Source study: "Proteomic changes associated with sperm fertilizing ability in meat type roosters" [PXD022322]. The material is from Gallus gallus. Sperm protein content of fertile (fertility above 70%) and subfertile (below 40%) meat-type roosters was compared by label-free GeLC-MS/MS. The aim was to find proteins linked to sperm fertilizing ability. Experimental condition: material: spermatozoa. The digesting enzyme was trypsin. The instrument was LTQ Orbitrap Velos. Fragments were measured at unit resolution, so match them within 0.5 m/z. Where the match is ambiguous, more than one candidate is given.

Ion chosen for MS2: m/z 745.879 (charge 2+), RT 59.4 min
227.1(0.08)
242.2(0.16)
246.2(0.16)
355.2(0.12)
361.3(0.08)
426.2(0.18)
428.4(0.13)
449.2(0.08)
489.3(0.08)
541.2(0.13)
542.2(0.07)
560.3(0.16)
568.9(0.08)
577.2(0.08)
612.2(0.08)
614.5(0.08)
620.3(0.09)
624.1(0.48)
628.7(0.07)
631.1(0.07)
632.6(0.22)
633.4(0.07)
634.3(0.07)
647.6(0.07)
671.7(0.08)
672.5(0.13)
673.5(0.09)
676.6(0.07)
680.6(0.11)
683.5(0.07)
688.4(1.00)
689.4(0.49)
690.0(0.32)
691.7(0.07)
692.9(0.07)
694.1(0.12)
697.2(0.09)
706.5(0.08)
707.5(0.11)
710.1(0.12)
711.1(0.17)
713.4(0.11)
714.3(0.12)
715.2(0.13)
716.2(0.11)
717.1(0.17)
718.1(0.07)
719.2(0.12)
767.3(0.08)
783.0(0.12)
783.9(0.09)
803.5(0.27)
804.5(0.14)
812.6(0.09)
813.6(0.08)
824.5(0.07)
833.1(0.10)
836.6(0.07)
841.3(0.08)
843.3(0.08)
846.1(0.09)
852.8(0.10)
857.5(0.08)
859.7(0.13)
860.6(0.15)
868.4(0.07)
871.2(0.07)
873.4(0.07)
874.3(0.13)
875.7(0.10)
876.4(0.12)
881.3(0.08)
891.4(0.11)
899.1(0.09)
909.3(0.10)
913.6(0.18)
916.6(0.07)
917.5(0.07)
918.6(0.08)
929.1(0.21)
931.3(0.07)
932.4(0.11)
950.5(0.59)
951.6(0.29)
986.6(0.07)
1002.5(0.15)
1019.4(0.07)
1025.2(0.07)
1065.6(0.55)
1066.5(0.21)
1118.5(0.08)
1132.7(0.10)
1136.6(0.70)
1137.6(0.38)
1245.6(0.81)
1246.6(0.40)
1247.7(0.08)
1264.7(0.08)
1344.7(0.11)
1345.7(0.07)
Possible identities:
1. [+42.0106]-ALQADFDGAAKDVK: 0.99
Modified residues: acetylation on the N-terminus; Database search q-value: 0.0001; Source protein: Acyl-CoA binding domain containing 7 (ACBD7, A0A8V0XGR1); Residues the ladder does not order: A1-L2, G8-A9
Peak labels: b2 at 227.1, y2 at 246.2, b3 at 355.2, y3 at 361.3, b4 at 426.2, y4 at 489.3, b5 at 541.2, y5 at 560.3, y11 2+ at 568.9, y7 at 688.4, y7 isotope at 689.4, y8 at 803.5, y8 isotope at 804.5, b9 at 931.3, y9 at 950.5, y9 isotope at 951.6, b10 at 1002.5, y10 at 1065.6, y10 isotope at 1066.5, y11 at 1136.6, y11 isotope at 1137.6, b12 at 1245.6, b12 isotope at 1246.6, y12 at 1264.7, b13 at 1344.7, b13 isotope at 1345.7